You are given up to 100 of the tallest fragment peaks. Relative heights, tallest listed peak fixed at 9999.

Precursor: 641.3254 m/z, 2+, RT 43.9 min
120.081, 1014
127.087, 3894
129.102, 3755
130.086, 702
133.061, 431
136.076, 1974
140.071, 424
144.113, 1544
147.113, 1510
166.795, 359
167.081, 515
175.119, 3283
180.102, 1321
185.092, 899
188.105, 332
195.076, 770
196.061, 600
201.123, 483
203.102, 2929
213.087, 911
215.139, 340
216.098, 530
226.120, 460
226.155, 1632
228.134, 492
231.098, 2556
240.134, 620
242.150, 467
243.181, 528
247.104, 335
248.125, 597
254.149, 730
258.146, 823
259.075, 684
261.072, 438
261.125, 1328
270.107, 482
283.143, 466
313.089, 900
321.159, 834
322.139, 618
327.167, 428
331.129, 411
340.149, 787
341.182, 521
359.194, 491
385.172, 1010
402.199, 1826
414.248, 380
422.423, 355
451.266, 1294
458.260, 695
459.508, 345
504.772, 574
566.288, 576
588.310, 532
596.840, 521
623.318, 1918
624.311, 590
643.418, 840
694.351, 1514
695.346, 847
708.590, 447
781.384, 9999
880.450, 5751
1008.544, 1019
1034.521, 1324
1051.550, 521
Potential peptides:
* TEK(carb)VSAGDIYR - 0.90
Modifications: carbamylation on K3; Chemical formula: C54H88N16O20; Calculated monoisotopic mass: 1280.6361 Da; Matched intensity: 51%; Bond coverage: 8 of 10
What each peak is: y7 = 781.384; y8 = 880.450; y1 = 175.119; a2 = 203.102; b2 = 231.098; immonium Y = 136.076; y5 = 623.318; b3 = 402.199; y6 = 694.351; y9-NH3 = 1034.521; y3 = 451.266; b3-NH3 = 385.172; b2-H2O = 213.087; y2-NH3 = 321.159; internal VSA = 258.146; internal VSA-H2O = 240.134; y4 = 566.288; internal SAG = 216.098; y9 = 1051.550

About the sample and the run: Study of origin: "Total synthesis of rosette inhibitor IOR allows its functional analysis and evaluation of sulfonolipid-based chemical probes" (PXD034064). The sample was digested using trypsin.